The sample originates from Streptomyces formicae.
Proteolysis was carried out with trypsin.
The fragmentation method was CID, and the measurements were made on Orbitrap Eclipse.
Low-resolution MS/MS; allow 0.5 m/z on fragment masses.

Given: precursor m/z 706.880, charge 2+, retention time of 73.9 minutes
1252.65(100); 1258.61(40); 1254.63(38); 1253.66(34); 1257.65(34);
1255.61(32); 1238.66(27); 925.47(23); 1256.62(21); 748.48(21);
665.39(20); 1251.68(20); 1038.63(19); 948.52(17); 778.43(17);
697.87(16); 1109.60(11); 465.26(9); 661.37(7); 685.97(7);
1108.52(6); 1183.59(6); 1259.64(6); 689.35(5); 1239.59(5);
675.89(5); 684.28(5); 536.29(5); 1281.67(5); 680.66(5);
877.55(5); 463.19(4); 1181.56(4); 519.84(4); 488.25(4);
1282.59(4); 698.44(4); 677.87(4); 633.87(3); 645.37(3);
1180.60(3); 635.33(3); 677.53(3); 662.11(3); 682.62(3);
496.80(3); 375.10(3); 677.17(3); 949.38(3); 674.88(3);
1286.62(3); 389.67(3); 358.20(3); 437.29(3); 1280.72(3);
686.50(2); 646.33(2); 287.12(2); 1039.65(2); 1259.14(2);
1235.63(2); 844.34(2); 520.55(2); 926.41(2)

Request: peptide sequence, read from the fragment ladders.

Given a precursor m/z of 706.880 and a charge of 2+, the neutral mass equals 1411.745 Da.

y ladder (C-terminus first), start = water + proton (19.018):
y 488.25: +469.23 = a gap, not read here
y 635.33: +147.08 = F
y 748.48: +113.15 = L/I
y 877.55: +129.07 = E
y 948.52: +70.97 = A
From the last y ion up to MH+: 464.23 = C(+57.02) with the terminal +304.21

b series from the N-terminal end, starting value H+ (1.007):
b1 465.26: +464.25 = C(+57.02) with the terminal +304.21
b2 536.29: +71.03 = A
b3 665.39: +129.10 = E
b4 778.43: +113.04 = L/I
b5 925.47: +147.04 = F
b6 1038.63: +113.16 = L/I
b7 1109.60: +70.97 = A
b8 1238.66: +129.06 = E
End of the b ladder to MH+ - H2O: 156.08 = R

Matched peptide: [TMTpro]-C[Carbamidomethyl]AELFLAER. Calculated mass: 1411.745 Da. Note that the steps do not separate L from I.

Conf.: 0.99
Peak labels:
287.12,y2-NH3
358.20,y3-NH3
437.29,a1
465.26,b1
488.25,y4
536.29,b2
635.33,y5
665.39,b3
697.87,parent-H2O 2+
748.48,y6
778.43,b4
877.55,y7
925.47,b5
926.41,b5 isotope
948.52,y8
949.38,y8 isotope
1038.63,b6
1039.65,b6 isotope
1109.60,b7
1238.66,b8
1239.59,b8 isotope